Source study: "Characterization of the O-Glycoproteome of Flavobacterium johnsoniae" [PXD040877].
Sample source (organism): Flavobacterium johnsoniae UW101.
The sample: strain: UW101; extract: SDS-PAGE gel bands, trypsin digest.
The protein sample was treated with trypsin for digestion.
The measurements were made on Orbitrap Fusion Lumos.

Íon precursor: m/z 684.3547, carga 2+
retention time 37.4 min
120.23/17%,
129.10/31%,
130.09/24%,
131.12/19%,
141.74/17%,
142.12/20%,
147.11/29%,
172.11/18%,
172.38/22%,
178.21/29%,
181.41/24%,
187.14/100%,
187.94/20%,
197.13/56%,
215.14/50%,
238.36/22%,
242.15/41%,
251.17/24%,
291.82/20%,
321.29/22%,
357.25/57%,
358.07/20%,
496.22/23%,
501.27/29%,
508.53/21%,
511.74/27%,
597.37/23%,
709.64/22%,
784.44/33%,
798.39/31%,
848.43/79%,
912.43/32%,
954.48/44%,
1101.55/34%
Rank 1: LTLQNM(ox)M(ox)FPLK
How sure: 99%
Elemental formula: C61H102N14O17S2
Calculated mass: 1366.6989 Da
Protein's organism: Flavobacterium johnsoniae
Observed mass: 1366.695 Da
Residues whose order the peaks leave open: L1-T2, L3-Q4, M6-F8, P9-L10
Fragment ions: y1-H2O 129.10; y1-NH3 130.09; y1 147.11; a2 187.14; b2-H2O 197.13; b2 215.14; y3 357.25; y6 798.39; y7-CH4SO 848.43; y7 912.43